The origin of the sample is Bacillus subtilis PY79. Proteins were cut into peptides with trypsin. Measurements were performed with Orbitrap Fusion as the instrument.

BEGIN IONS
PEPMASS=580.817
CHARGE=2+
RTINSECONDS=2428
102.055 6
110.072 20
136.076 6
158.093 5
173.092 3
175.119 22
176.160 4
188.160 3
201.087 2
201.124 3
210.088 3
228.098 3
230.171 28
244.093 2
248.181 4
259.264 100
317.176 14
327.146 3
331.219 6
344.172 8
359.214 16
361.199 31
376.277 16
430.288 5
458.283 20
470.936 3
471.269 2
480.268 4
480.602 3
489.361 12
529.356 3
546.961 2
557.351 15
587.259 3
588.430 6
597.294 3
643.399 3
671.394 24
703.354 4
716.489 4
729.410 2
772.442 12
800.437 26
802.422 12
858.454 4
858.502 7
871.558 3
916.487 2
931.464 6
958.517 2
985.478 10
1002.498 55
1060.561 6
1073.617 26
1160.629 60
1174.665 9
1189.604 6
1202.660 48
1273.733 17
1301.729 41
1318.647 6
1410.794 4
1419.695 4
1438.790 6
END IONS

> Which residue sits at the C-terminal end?
Arginine, written R.

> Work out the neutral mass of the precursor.
1159.619 Da, calculated as (m/z − 1.00728) × 2.

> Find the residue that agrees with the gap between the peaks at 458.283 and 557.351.
Gap of 99.068 observed, consistent with residue mass 99.068 for valine (V).

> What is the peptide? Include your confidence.
(+229.16)-EVVNEWR 0.99

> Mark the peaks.
- 175.12: y1
- 361.20: y2
- 703.35: y5
- 802.42: y6
- 359.21: b1
- 458.28: b2
- 557.35: b3
- 671.39: b4
- 800.44: b5
- 158.09: y1-NH3
- 344.17: y2-NH3
- 587.26: y4-NH3
- 331.22: a1
- 430.29: a2
- 529.36: a3
- 643.40: a4
- 772.44: a5
- 1160.63: prec
- 102.06: imm. E
- 230.17: intact tag

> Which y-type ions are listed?
y1, y2, y5 and y6.

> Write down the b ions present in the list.
b1, b2, b3, b4 and b5.